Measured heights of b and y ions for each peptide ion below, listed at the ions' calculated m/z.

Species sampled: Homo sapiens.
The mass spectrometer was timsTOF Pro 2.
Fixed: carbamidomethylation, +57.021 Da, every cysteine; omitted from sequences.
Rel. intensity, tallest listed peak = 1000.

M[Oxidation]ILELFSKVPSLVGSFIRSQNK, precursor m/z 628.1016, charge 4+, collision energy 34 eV
```text
(374.211,816) b3+,
(476.246,480) y4+,
(503.253,66) b4+,
(518.780,553) y9++,
(568.315,447) y10++,
(616.337,329) b5+,
(624.857,921) y11++,
(632.347,487) y5+,
(668.373,842) y12++,
(716.899,822) y13++,
(745.432,290) y6+,
(763.406,566) b6+,
(766.433,829) y14++,
(830.481,230) y15++,
(850.438,401) b7+,
(873.997,579) y16++,
(892.500,421) y7+,
(947.531,770) y17++,
(978.533,349) b8+,
(979.532,415) y8+,
(1036.553,1000) y9+,
(1135.622,171) y10+,
(1248.706,625) y11+,
(1335.738,335) y12+,
(1432.791,211) y13+,
(1531.859,322) y14+,
(1617.892,355) b15+
```

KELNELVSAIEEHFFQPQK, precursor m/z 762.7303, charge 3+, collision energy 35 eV
```text
(243.140,357) b4++,
(258.145,219) b2+,
(275.171,185) y2+,
(371.229,185) b3+,
(372.224,572) y3+,
(457.253,162) b8++,
(466.243,287) y7++,
(485.272,138) b4+,
(492.772,258) b9++,
(500.283,260) y4+,
(530.764,255) y8++,
(549.314,240) b10++,
(595.285,204) y9++,
(613.835,336) b11++,
(614.314,189) b5+,
(647.351,104) y5+,
(651.828,53) y10++,
(678.356,279) b12++,
(727.398,270) b6+,
(730.862,160) y12++,
(746.886,392) b13++,
(780.396,162) y13++,
(794.420,334) y6+,
(820.420,243) b14++,
(826.467,221) b7+,
(836.938,219) y14++,
(893.954,238) b15++,
(901.460,330) y15++,
(913.499,21) b8+,
(931.478,196) y7+,
(957.983,641) b16++,
(958.481,1000) y16++,
(984.536,179) b9+,
(1006.510,206) b17++,
(1015.023,627) y17++,
(1060.521,166) y8+,
(1070.539,204) b18++,
(1079.544,400) y18++,
(1097.620,138) b10+,
(1189.564,111) y9+,
(1226.663,206) b11+,
(1302.648,183) y10+,
(1355.705,94) b12+,
(1373.685,115) y11+,
(1460.717,94) y12+,
(1492.764,109) b13+,
(1559.785,123) y13+
```

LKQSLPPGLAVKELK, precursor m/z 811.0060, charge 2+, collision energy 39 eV
```text
(242.186,469) b2+,
(370.245,418) b3+,
(457.277,347) b4+,
(517.334,214) y4+,
(570.361,1000) b5+,
(667.414,245) b6+,
(800.524,463) y7+,
(934.572,208) b9+,
(954.598,187) y9+,
(1005.609,167) b10+,
(1051.651,912) y10+,
(1104.678,184) b11+,
(1164.735,190) y11+,
(1251.767,262) y12+,
(1361.815,102) b13+,
(1379.826,286) y13+
```

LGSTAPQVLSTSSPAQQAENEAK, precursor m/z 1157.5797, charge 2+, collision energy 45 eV
```text
(430.230,395) b5+,
(661.315,630) y6+,
(789.374,580) y7+,
(867.493,1000) b9+,
(1055.573,353) b11+,
(1085.522,193) y10+,
(1360.634,756) y13+,
(1447.666,529) y14+
```

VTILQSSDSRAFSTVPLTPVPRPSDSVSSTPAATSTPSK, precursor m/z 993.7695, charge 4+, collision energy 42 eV
```text
(427.292,640) b4+,
(696.859,1000) b13++,
(844.441,522) b8+,
(859.452,559) y9+,
(960.500,549) y10+,
(1035.029,414) y21++,
(1158.611,487) b11+,
(1190.621,613) y24++,
(1290.679,81) y26++,
(1592.828,622) b15+
```

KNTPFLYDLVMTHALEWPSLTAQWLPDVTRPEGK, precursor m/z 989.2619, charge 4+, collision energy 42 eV
```text
(430.230,532) y4+,
(499.767,842) y9++,
(556.309,516) y10++,
(649.349,400) y11++,
(701.398,421) b6+,
(713.378,584) y12++,
(748.896,511) y13++,
(780.898,1000) b13++,
(786.447,516) y7+,
(816.416,547) b14++,
(901.474,253) y8+,
(937.479,890) b16++,
(948.005,432) y17++,
(979.488,195) b8+,
(998.527,526) y9+,
(1030.519,158) b17++,
(1041.044,447) y18++,
(1105.566,584) y19++,
(1111.611,200) y10+,
(1122.562,516) b19++,
(1162.108,663) y20++,
(1179.104,853) b20++,
(1191.641,163) b10+,
(1229.627,58) b21++,
(1265.146,505) b22++,
(1297.690,226) y11+,
(1329.175,621) b23++,
(1423.729,242) b12+
```

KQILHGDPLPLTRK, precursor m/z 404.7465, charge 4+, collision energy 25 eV
```text
(257.161,320) b2+,
(303.214,224) y2+,
(307.703,285) y5++,
(310.698,193) b5++,
(370.245,222) b3+,
(396.722,1000) b7++,
(404.262,170) y3+,
(445.248,503) b8++,
(483.329,252) b4+,
(501.790,304) b9++,
(517.346,181) y4+,
(550.317,98) b10++,
(614.398,353) y5+,
(620.388,123) b5+,
(680.409,200) y12++,
(792.436,202) b7+,
(889.489,104) b8+
```

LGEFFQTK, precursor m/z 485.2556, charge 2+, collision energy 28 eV
```text
(248.160,277) y2+,
(376.219,131) y3+,
(447.224,293) b4+,
(523.287,536) y4+,
(670.356,355) y5+,
(799.398,576) y6+,
(856.420,1000) y7+
```

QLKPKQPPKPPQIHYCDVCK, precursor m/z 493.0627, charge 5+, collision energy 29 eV
```text
(307.143,777) y2+,
(406.212,315) y3+,
(422.670,461) y6++,
(491.199,1000) y7++,
(521.239,454) y4+,
(595.393,584) b5+,
(611.771,692) y9++,
(620.382,823) b11++,
(660.297,592) y10++,
(681.269,715) y5+,
(684.412,577) b12++,
(708.824,823) y11++,
(772.871,461) y12++,
(821.397,523) y13++,
(869.924,400) y14++,
(981.392,654) y7+,
(1094.476,762) y8+,
(1222.534,415) y9+
```

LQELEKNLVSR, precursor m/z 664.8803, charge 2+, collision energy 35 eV
```text
(242.150,900) b2+,
(371.193,520) b3+,
(484.277,740) b4+,
(613.319,370) b5+,
(716.441,652) y6+,
(741.414,221) b6+,
(855.457,365) b7+,
(958.568,1000) y8+,
(1087.611,171) y9+
```

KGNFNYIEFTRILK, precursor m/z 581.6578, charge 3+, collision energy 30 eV
```text
(260.197,32) y2+,
(265.195,21) y4++,
(281.143,54) b5++,
(300.167,20) b3+,
(315.719,39) y5++,
(362.674,54) b6++,
(373.281,21) y3+,
(389.253,133) y6++,
(419.216,48) b7++,
(447.235,61) b4+,
(453.774,78) y7++,
(483.738,39) b8++,
(510.316,79) y8++,
(529.382,56) y4+,
(557.272,22) b9++,
(561.278,59) b5+,
(591.848,57) y9++,
(630.430,95) y5+,
(648.869,26) y10++,
(685.846,136) b11++,
(722.403,45) y11++,
(724.341,1000) b6+,
(742.388,184) b12++,
(777.498,499) y6+,
(779.425,79) y12++,
(798.930,249) b13++,
(807.936,127) y13++,
(837.425,149) b7+,
(906.541,996) y7+,
(966.468,91) b8+,
(1019.625,101) y8+,
(1113.536,10) b9+,
(1182.688,14) y9+,
(1214.584,9) b10+,
(1296.731,10) y10+,
(1443.799,14) y11+,
(1483.769,17) b12+
```

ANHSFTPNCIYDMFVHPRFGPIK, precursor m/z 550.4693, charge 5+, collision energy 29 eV
```text
(260.197,167) y2+,
(323.146,527) b3+,
(329.651,1000) b6++,
(378.177,720) b7++,
(414.271,353) y4+,
(525.814,153) y9++,
(599.348,793) y10++,
(658.294,640) b6+,
(664.868,606) y11++,
(722.382,993) y12++,
(803.914,874) y13++,
(814.493,340) y7+,
(860.456,360) y14++,
(869.390,487) b8+,
(951.552,447) y8+,
(1050.621,467) y9+
```

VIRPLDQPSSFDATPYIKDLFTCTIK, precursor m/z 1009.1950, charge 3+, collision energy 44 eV
```text
(369.261,552) b3+,
(579.398,396) b5+,
(694.425,480) b6+,
(713.870,416) b13++,
(749.902,838) y12++,
(764.394,1000) b14++,
(800.426,688) y13++,
(822.483,403) b7+,
(835.945,532) y14++,
(882.475,312) y7+,
(919.536,344) b8+,
(997.502,435) y8+,
(1010.508,604) y17++,
(1015.041,162) b18++,
(1125.597,559) y9+,
(1129.097,624) b20++,
(1166.580,487) y20++,
(1202.631,610) b21++,
(1426.733,455) b13+,
(1440.236,435) b25++,
(1498.797,182) y12+
```